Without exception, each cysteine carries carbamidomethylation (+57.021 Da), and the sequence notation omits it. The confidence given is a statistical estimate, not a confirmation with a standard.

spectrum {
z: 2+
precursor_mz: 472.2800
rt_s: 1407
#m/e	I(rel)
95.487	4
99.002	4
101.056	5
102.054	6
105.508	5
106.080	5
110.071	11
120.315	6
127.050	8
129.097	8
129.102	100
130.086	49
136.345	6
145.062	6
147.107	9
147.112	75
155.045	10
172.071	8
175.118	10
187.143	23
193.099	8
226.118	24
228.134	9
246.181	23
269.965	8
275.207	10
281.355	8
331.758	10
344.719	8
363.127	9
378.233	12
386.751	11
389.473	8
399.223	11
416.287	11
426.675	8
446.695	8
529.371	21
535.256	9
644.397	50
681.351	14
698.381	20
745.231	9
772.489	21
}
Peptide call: GNKDLGLVK
Conf.: 99%
Molecular formula: C41H74N12O13 | Mass error: -4.6 ppm | Intensity explained: 63% | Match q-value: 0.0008 | Protein: NodB homology domain-containing protein (Fjoh_0297, A5FN85) | Location: 325-333 | Taxon: Flavobacterium johnsoniae | Residues the ladder does not order: G1-N2, G6-L7
Explained peaks:
147.112 → y1 +K
246.181 → y2 +V
416.287 → y4 +GL
529.371 → y5 +L
644.397 → y6 +D
772.489 → y7 +K
386.751 → y7++
172.071 → b2 +GN
698.381 → b7
399.223 → b8++ +V
129.102 → y1-H2O
130.086 → y1-NH3
378.233 → y7-NH3++
155.045 → b2-NH3
681.351 → b7-NH3

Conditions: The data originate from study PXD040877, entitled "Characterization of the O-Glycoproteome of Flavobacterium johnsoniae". Sample from Flavobacterium johnsoniae UW101. Conditions of this sample: strain: UW101; extract: SDS-PAGE gel bands, trypsin digest. Protease used: trypsin. Analysis was carried out on Orbitrap Fusion Lumos.